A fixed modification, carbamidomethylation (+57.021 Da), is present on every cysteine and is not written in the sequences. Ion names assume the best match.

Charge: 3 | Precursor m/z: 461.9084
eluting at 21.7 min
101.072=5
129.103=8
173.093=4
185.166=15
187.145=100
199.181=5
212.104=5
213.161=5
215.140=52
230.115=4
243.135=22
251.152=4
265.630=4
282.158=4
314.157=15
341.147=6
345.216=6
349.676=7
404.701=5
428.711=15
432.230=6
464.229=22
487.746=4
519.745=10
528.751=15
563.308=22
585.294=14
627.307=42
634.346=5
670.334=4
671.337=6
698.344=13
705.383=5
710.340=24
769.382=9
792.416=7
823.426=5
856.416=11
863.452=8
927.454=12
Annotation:
y(4)^2+: 265.630
y(5) +P: 627.307
y(5)^2+: 314.157
y(6) +A: 698.344
y(6)^2+: 349.676
y(7) +A: 769.382
y(8) +S: 856.416
y(8)^2+: 428.711
y(9) +A: 927.454
y(9)^2+: 464.229
y(10)^2+ +E: 528.751
y(11)^2+ +L: 585.294
b(2) +TL: 215.140
y(5)-CH4SO: 563.308
y(5)-CH4SO^2+: 282.158
y(6)-CH4SO: 634.346
y(7)-CH4SO: 705.383
y(8)-CH4SO: 792.416
y(9)-CH4SO: 863.452
y(9)-CH4SO^2+: 432.230
y(10)-H2O^2+: 519.745
a(2): 187.145
internal ASA-H2O: 212.104
internal ASA: 230.115
internal LE: 243.135
Proposed sequence: TLLEASAAPHAM[Oxidation]R [confident]
PTMs: oxidation on M12; Calculated mass: 1382.6976 Da; Share of listed intensity explained: 80%; Organism: Homo sapiens; Stretches of unproven order: T1-L2, H10-R13

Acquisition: Organism(s): Homo sapiens. Sample conditions: clinical group: histologically normal; time: adult; material: liver; extract: basic reversed-phase peptide fractionation; method: basic reversed-phase fractionation, LTQ Orbitrap Velos; fraction: 08. Fragmented using HCD.